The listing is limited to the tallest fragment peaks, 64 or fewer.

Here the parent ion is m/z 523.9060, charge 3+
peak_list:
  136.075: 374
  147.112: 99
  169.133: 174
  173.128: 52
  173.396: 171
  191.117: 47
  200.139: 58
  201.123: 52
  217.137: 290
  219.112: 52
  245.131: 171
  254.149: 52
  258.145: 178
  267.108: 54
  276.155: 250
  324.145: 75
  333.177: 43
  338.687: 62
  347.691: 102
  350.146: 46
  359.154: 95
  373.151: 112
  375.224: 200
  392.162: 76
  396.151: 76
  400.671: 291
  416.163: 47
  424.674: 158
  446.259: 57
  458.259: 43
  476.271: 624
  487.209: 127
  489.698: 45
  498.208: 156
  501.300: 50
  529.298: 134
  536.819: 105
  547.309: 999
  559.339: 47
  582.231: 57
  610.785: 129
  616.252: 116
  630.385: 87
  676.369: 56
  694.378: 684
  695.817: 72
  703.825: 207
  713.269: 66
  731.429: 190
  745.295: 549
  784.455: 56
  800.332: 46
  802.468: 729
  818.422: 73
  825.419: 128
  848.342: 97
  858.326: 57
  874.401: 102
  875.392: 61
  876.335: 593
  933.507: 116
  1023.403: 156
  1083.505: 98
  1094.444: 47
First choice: YWHEEMFATVEK
Est. probability: 99%
Could also be: none in contention
Mass error: -0.5 ppm | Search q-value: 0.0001 | From protein: L-glyceraldehyde 3-phosphate reductase (gpr3, A0A0D8FSN1) | Position in protein: 249-260 | Observed mass: 1568.696 Da | Residues the ladder does not order: none
Fragment matches: 147.112 -> y1, 276.155 -> y2, 375.224 -> y3, 476.271 -> y4, 547.309 -> y5, 694.378 -> y6, 347.691 -> y6²⁺, 825.419 -> y7, 1083.505 -> y9, 610.785 -> y10²⁺, 703.825 -> y11²⁺, 350.146 -> b2, 487.209 -> b3, 616.252 -> b4, 745.295 -> b5, 373.151 -> b5²⁺, 876.335 -> b6, 1023.403 -> b7, 1094.444 -> b8, 258.145 -> y2-H2O, 458.259 -> y4-H2O, 529.298 -> y5-H2O, 676.369 -> y6-H2O, 338.687 -> y6-H2O²⁺, 858.326 -> b6-H2O, 848.342 -> a6, 173.128 -> int(TV-CO), 191.117 -> int(FA-CO), 201.123 -> int(TV), 219.112 -> int(FA), 267.108 -> int(HE), 324.145 -> int(WH), 396.151 -> int(HEE), 582.231 -> int(WHEE), 136.075 -> imm(Y)
Probably mixed in: LMATAIIEGK (2+, m/z 523.80): 245.131 -> b2, 333.177 -> y3, 446.259 -> y4, 630.385 -> y6, 731.429 -> y7, 802.468 -> y8, 933.507 -> y9

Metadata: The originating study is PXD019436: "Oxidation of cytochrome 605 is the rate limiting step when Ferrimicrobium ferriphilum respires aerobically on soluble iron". Source organism: Ferrimicrobium acidiphilum DSM 19497. The sample: run type: fraction series; strain: DSM 19497; material: cells; fraction: basic reverse phase fraction 10. Enzyme: trypsin. The spectra come from Orbitrap Fusion, and fragmentation was by HCD.